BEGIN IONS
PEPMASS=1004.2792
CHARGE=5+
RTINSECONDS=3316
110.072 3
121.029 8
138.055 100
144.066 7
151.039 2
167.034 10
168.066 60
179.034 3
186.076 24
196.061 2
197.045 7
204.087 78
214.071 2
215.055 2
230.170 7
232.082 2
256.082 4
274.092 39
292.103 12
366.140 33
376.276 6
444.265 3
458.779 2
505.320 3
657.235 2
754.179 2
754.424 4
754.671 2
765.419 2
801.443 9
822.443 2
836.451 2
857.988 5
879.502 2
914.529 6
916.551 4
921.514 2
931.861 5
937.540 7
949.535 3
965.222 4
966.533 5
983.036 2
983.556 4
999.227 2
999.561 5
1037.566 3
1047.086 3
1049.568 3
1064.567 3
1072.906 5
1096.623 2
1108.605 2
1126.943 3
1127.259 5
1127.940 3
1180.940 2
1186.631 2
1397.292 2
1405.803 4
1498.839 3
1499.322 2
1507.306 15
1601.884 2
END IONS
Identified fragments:
y1 376.276
y6 983.556
y7 1096.623
b2 444.265
b4 916.551
b4++ 458.779
b10 1601.884
b10++ 801.443
b11++ 857.988
b12++ 914.529
b14++ 1047.086
ox HexNAc fragment 138.055
ox HexNAc fragment 144.066
ox HexNAc-2H2O 168.066
ox HexNAc-H2O 186.076
ox HexNAc 204.087
ox NeuAc-H2O 274.092
ox NeuAc 292.103
ox HexHexNAc 366.140
ox HexHexNAcNeuAc 657.235
Y1++++ 754.179
Y0+++ 937.540
Y3+++ 1126.943
Y0++ 1405.803
imm. H 110.072
intact tag 230.170
Y1++++ M+1 754.424
Y1++++ M+2 754.671
Ranking:
* (tmt)-VDK(tmt)DLQSLEDILHQVEN(HexNAc4Hex5NeuAc2)K(tmt) as its M+2 isotope, probability 90%
Modifications: a TMT 6/10/11-plex tag on the N-terminus, a TMT 6/10/11-plex tag on K3, an N-glycan of composition HexNAc4Hex5NeuAc2 on N17 and a TMT 6/10/11-plex tag on K18
Matched intensity: 76%
Bonds covered: 7 of 17
Source protein: Fibrinogen gamma chain (FGG, P02679)
Species: Homo sapiens
Measured neutral mass: 5016.360 Da (M+2 peak)
Order taken from the database: V1-D2, K3-D4, L5-D10, H13-Q14, V15-N17

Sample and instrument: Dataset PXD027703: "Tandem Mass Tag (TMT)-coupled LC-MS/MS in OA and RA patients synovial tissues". Taxonomy: Homo sapiens. Conditions of this sample: run type: fraction series; material: synovial tissue; mixed groups: rheumatoid arthritis pools and osteoarthritis pools; extract: high pH reversed-phase peptide fraction. Digestion protease: trypsin. Spectra from Q Exactive, fragmentation method HCD.